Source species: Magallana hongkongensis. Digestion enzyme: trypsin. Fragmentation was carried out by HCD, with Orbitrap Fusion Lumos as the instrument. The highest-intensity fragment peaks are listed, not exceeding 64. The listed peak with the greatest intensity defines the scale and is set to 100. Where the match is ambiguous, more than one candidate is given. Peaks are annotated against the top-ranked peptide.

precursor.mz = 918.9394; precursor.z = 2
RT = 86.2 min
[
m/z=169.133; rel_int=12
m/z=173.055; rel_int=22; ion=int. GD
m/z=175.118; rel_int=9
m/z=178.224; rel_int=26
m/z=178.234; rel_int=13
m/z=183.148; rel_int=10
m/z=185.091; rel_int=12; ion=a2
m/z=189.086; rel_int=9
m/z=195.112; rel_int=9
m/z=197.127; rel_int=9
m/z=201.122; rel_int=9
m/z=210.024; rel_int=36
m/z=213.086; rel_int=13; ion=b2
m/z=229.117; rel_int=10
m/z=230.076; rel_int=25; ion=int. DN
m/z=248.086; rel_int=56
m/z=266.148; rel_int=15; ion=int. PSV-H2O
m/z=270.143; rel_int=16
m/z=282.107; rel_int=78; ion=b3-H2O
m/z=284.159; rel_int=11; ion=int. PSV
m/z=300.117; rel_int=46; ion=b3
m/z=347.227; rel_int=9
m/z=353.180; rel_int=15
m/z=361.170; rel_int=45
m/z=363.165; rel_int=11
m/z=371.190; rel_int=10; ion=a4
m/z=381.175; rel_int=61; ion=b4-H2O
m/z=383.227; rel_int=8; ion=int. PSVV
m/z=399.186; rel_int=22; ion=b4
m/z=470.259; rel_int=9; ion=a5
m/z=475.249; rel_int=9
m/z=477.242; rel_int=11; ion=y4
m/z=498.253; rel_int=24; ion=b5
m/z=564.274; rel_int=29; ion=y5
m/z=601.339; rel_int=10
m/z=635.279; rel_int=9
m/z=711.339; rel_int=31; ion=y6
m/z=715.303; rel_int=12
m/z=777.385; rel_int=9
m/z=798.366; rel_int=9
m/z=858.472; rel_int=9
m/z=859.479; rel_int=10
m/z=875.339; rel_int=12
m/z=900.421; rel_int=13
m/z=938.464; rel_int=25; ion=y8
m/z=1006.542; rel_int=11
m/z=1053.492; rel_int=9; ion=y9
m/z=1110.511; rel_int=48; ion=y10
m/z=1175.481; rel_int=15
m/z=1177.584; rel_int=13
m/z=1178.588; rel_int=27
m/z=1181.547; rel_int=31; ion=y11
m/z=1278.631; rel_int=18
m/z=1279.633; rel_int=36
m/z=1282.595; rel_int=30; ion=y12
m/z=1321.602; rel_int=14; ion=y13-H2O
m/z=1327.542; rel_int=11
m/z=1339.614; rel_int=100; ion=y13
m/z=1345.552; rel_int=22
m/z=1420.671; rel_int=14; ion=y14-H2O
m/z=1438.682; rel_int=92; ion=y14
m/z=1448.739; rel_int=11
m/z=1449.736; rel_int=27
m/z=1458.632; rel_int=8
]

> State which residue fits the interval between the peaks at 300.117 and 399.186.
They sit 99.069 apart, and that matches valine (V) (residue mass 99.068).

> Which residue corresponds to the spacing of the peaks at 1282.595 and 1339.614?
The spacing comes out at 57.019. That corresponds to glycine (G), residue mass 57.021.

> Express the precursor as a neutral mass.
1835.864 Da, which is the difference m/z − 1.00728 multiplied by 2.

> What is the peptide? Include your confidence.
DPSVVGTAGDNIFSGSWK
Conf.: 99%
Competing matches: nothing close

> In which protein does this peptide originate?
Uncharacterized protein (A0A8W8KSL7, Magallana gigas), residues 1503 to 1520.

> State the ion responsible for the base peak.
The peak at m/z 1339.614 is the ion y13, which here means the last 13 residues (GTAGDNIFSGSWK), charge 1+.

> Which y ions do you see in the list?
y4, y5, y6, y8, y9, y10, y11, y12, y13 and y14.

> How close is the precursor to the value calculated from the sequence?
The m/z calculates to 918.9418, so the error is -2.6 ppm.